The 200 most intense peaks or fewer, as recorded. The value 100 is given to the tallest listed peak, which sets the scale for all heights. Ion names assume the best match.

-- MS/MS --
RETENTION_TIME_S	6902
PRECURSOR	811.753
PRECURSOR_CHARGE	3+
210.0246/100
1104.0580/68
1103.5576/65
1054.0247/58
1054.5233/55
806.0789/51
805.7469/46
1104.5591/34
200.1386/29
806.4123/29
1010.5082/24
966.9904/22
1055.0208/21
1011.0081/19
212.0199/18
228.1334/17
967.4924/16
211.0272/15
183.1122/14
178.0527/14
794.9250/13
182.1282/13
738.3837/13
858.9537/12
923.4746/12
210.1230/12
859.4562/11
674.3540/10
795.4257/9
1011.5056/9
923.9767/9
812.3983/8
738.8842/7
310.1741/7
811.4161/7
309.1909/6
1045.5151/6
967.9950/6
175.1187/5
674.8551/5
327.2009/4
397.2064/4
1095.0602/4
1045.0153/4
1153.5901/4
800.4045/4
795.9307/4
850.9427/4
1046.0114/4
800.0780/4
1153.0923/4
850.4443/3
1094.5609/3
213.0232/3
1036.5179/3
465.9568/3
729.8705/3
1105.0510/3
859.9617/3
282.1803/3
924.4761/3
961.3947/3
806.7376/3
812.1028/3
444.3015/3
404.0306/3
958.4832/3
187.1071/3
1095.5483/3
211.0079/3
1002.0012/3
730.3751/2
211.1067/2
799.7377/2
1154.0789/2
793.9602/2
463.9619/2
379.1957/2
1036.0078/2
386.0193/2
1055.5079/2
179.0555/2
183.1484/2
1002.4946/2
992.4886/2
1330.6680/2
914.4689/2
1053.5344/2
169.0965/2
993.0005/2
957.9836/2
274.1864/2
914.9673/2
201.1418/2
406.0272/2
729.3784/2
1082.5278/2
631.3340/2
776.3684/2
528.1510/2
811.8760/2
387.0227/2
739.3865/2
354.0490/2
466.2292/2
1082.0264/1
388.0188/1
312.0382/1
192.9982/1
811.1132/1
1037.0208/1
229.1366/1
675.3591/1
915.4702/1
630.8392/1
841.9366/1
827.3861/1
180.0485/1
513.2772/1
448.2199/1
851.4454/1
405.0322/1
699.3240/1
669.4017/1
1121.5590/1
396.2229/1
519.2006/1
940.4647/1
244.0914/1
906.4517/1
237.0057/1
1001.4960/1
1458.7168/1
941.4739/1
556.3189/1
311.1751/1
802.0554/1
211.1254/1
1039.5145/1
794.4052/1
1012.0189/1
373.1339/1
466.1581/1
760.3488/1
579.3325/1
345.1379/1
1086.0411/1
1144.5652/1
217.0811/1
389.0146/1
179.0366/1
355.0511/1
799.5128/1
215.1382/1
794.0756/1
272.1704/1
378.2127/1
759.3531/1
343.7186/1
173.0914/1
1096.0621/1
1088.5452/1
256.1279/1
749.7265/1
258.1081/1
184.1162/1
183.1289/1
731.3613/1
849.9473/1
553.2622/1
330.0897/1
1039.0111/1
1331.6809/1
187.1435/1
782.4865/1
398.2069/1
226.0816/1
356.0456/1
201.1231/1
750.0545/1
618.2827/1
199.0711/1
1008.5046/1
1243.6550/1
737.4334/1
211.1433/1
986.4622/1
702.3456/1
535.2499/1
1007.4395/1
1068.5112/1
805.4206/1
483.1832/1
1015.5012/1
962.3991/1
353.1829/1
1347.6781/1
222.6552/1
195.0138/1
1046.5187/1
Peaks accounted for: y1 +R = 175.1187, y3 +LR = 444.3015, y3^2+ = 222.6552, y5^2+ +IE = 343.7186, y6 +I = 799.5128, y9^2+ +QTE = 579.3325, y10^2+ +C = 630.8392, y11^2+ +S = 674.3540, y12^2+ +Q = 738.3837, y13^2+ +L = 794.9250, y14^2+ +Q = 858.9537, y15^2+ +E = 923.4746, y16^2+ +S = 966.9904, y17^2+ +S = 1010.5082, y18^2+ +S = 1054.0247, y19^2+ +V = 1103.5576, y20^2+ +V = 1153.0923, b2 +QV = 228.1334, b3 +V = 327.2009, b9 = 958.4832, y4-NH3 = 556.3189, y5-NH3 = 669.4017, y6-NH3 = 782.4865, y11-NH3 = 1330.6680, y12-H2O^2+ = 729.3784, y12-NH3^2+ = 729.8705, y14-H2O^2+ = 849.9473, y14-NH3^2+ = 850.4443, y15-H2O^2+ = 914.4689, y16-H2O^2+ = 957.9836, y17-H2O^2+ = 1001.4960, y17-NH3^2+ = 1002.0012, y18-H2O^2+ = 1045.0153, y18-NH3^2+ = 1045.5151, y19-H2O^2+ = 1094.5609, b2-H2O = 210.1230, b2-NH3 = 211.1067, b3-H2O = 309.1909, b3-NH3 = 310.1741, b4-H2O = 396.2229, b4-NH3 = 397.2064, b7-H2O = 699.3240, b8-H2O = 827.3861, b9-H2O = 940.4647, b20-NH3^2+ = 1121.5590, a2 = 200.1386, precursor-H2O^3+ = 805.7469, VS-H2O internal = 169.0965, VS internal = 187.1071, SE-H2O internal = 199.0711, SE internal = 217.0811, EQ internal = 258.1081, SEQ internal = 345.1379, a2 isotope = 201.1418, b2 isotope = 229.1366, b3-NH3 isotope = 311.1751, b4-NH3 isotope = 398.2069, y11^2+ isotope = 674.8551, y11^2+ 2nd isotope = 675.3591, y12-NH3^2+ isotope = 730.3751, y12^2+ isotope = 738.8842, y12^2+ 2nd isotope = 739.3865, y13^2+ isotope = 795.4257, y13^2+ 2nd isotope = 795.9307, precursor-H2O^3+ isotope = 806.0789, precursor-H2O^3+ 2nd isotope = 806.4123, y14-NH3^2+ isotope = 850.9427, y14-NH3^2+ 2nd isotope = 851.4454, y14^2+ isotope = 859.4562, y14^2+ 2nd isotope = 859.9617, y15-H2O^2+ isotope = 914.9673, y15-H2O^2+ 2nd isotope = 915.4702, y15^2+ isotope = 923.9767, y15^2+ 2nd isotope = 924.4761, b9-H2O isotope = 941.4739, y16^2+ isotope = 967.4924, y16^2+ 2nd isotope = 967.9950, y17-NH3^2+ isotope = 1002.4946, y17^2+ isotope = 1011.0081, y17^2+ 2nd isotope = 1011.5056, y18-NH3^2+ isotope = 1046.0114, y18-NH3^2+ 2nd isotope = 1046.5187, y18^2+ isotope = 1054.5233, y18^2+ 2nd isotope = 1055.0208, y19-H2O^2+ isotope = 1095.0602, y19^2+ isotope = 1104.0580, y19^2+ 2nd isotope = 1104.5591, y19^2+ 3rd isotope = 1105.0510, y20^2+ isotope = 1153.5901, y11-NH3 isotope = 1331.6809
Candidates:
1. QVVSSSEQLQSCQTEIIELRR (0.99)
PTMs: none; Molecular formula: C100H173N31O37S; Calculated monoisotopic mass: 2432.2329 Da; Matched intensity: 71%; Bonds covered: 16 of 20; Neutral mass: 2432.237 Da; Order not fixed by the main ion series: Q13-E15, I17-E18, L19-R20

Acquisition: The study covers Homo sapiens and Mus musculus. Digestion enzyme: trypsin. Analysis was carried out on Q Exactive.